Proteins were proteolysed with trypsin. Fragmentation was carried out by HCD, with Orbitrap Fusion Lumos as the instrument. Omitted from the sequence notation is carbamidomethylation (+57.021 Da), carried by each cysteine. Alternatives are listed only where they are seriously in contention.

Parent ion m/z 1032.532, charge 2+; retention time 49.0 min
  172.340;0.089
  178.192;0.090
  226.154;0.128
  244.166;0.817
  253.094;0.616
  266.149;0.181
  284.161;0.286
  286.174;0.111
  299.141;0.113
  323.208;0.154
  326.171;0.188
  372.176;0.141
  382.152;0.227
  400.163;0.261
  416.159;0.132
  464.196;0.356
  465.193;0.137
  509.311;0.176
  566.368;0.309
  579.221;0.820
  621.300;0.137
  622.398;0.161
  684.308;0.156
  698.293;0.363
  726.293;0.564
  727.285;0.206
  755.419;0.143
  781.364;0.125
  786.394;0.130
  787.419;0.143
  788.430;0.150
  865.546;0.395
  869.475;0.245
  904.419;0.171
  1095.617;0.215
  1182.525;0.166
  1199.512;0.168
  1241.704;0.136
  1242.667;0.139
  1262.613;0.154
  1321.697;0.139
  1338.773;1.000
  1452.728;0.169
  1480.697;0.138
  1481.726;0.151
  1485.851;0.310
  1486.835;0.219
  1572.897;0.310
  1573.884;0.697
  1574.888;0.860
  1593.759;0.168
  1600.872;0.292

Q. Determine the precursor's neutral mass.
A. Mass (neutral) 2063.049 Da, computed as (m/z − 1.00728) × 2.

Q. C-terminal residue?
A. Lysine, written K.

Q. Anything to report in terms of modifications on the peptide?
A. Negative.

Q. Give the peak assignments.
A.
244.166  y2 +PK
865.546  y8
1241.704  y11 +VYN
1338.773  y12 +P
1485.851  y13 +F
1600.872  y14 +D
869.475  y15²⁺ +H
464.196  b3 +YYH
579.221  b4 +D
726.293  b5 +F
1199.512  b9
684.308  b11²⁺ +PA
1480.697  b12 +L
1593.759  b13 +L
226.154  y2-H2O
299.141  a2
698.293  a5
253.094  int HD
400.163  int HDF
416.159  int YHD
509.311  int PALLN

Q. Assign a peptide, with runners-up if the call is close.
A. YYHDFPVYNPALLNLPK, 99%

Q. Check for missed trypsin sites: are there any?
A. Zero missed sites.

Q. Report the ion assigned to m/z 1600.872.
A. The peak at m/z 1600.872 is y14: the last 14 residues (DFPVYNPALLNLPK), charge 1+.